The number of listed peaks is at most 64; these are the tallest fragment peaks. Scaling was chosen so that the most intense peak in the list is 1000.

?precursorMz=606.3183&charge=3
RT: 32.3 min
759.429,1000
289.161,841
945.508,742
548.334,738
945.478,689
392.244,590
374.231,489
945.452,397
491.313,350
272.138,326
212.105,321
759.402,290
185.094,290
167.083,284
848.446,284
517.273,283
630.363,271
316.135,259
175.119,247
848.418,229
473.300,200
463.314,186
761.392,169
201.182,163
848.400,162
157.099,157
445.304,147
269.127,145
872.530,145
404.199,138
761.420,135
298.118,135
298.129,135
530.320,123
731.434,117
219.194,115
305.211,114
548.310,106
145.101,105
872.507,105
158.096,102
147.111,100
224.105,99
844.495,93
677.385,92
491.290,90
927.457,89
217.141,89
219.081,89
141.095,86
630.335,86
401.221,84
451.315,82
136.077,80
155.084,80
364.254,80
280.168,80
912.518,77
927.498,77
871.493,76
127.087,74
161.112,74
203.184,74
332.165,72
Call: (itraq8)-SVGPNIPSMILDNR
Confidence: secure, 99%
Chemical formula: C71[13C]7H133N22[15N]O24S; Theoretical neutral mass: 1815.9820 Da; Error: -26.9 ppm; Explained intensity: 55%; Cleavages seen: 10 of 13; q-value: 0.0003; Protein's organism: Arachis hypogaea; Measured neutral mass: 1815.933 Da
Ion assignments:
* 157.099 = internal VG
* 167.083 = internal PS-H2O
* 175.119 = y1
* 185.094 = internal PS
* 212.105 = internal PN
* 219.081 = internal SM
* 272.138 = y2-NH3
* 289.161 = y2
* 305.211 = whole tag
* 332.165 = internal SMI
* 392.244 = b1
* 463.314 = a2
* 473.300 = b2-H2O
* 491.313 = b2
* 517.273 = y4
* 530.320 = b3-H2O
* 548.334 = b3
* 630.363 = y5
* 731.434 = a5
* 759.429 = b5
* 761.392 = y6
* 872.507 = b6
* 945.478 = y8

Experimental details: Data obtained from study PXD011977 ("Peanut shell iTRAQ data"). Species sampled: Arachis hypogaea. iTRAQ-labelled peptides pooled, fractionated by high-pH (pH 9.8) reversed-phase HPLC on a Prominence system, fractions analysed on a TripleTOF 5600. Recorded for this sample: run type: fraction series; material: shell; extract: high-pH reversed-phase peptide fraction; itraq channels: mixed treatment conditions. Protease used: trypsin. Acquisition instrument: TripleTOF 5600.